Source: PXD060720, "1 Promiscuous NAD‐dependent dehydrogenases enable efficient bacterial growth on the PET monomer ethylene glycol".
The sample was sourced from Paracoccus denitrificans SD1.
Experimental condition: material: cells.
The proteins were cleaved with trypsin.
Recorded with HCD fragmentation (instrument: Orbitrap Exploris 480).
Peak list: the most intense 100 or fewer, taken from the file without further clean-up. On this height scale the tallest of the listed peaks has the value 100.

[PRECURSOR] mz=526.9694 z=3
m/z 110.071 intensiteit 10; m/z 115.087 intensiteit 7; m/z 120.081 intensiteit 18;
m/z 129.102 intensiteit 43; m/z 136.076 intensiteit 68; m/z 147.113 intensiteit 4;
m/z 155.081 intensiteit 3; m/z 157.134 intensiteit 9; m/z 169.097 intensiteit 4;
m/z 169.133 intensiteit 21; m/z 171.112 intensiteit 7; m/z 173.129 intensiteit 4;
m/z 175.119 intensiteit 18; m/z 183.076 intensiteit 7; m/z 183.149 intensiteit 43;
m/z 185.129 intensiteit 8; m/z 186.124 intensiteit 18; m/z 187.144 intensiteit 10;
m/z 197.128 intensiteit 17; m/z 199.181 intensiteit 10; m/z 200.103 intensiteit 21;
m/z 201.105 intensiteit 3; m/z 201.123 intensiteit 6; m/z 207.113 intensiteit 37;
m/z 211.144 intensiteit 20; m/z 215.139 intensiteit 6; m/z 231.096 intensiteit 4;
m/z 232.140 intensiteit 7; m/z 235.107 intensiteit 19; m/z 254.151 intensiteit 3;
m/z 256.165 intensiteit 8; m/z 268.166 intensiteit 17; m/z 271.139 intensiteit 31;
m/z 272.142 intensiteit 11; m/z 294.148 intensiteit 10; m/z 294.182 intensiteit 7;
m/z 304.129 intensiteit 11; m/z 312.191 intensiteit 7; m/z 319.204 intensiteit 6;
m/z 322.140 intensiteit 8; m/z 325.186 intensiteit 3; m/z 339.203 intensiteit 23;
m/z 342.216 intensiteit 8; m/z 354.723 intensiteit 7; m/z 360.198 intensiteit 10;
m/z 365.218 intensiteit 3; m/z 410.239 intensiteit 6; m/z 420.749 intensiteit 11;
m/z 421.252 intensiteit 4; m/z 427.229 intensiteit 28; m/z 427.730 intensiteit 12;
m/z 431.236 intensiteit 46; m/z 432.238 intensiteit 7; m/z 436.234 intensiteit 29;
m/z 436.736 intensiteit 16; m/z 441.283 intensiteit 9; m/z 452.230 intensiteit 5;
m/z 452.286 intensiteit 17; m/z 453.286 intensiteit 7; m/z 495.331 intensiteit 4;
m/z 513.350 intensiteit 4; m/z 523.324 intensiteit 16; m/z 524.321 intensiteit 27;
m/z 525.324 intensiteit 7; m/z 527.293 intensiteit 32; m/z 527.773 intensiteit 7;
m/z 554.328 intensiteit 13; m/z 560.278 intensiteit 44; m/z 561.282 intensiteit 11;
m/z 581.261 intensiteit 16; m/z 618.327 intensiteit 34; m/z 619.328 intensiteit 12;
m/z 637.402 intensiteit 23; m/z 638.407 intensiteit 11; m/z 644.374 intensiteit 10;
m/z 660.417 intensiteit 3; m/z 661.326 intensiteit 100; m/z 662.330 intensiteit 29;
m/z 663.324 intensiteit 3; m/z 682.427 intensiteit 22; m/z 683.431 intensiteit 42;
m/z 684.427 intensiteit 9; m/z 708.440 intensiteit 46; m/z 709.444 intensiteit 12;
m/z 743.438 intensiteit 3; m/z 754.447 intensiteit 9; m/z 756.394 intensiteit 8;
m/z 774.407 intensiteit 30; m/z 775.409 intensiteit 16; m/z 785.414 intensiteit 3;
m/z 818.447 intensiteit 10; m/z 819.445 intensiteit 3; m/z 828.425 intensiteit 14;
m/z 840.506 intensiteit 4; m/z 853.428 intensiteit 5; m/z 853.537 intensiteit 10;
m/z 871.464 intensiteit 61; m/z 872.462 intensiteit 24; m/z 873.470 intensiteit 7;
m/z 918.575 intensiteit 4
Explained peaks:
y1 +R	175.119
y2 +G	232.140
y3 +Q	360.198
y4 +A	431.236
y5 +E	560.278
y6 +T	661.326
y7 +L	774.407
y8 +P	871.464
y8^2	436.234
b2 +GK	186.124
b6	524.321
b7 +L	637.402
b7^2	319.204
b8 +A	708.440
b8^2	354.723
b10 +PL	918.575
y7-18	756.394
y8-18^2	427.229
b2-17	169.097
b4-17	365.218
b6-17^2	254.151
int(AAL)	256.165
int(PVA)	268.166
int(PLT-18)	294.182
int(PLT)	312.191
int(PVAA)	339.203
int(PVAAL)	452.286
int(PVAALA)	523.324
y8-18^2 13C	427.730
y4 13C	432.238
y8^2 13C	436.736
int(PVAAL) 13C	453.286
b6 13C	525.324
y5 13C	561.282
b7 13C	638.407
y6 13C	662.330
b8 13C	709.444
y7 13C	775.409
y8 13C	872.462
y8 13C2	873.470
Proposed sequence: GKPVAALAPLTEAQGR
Est. probability: 99%
Modified residues: none; Molecular formula: C69H119N21O21; Theoretical neutral mass: 1577.8889 Da; Precursor mass error: -1.6 ppm; Bonds covered: 11 of 15; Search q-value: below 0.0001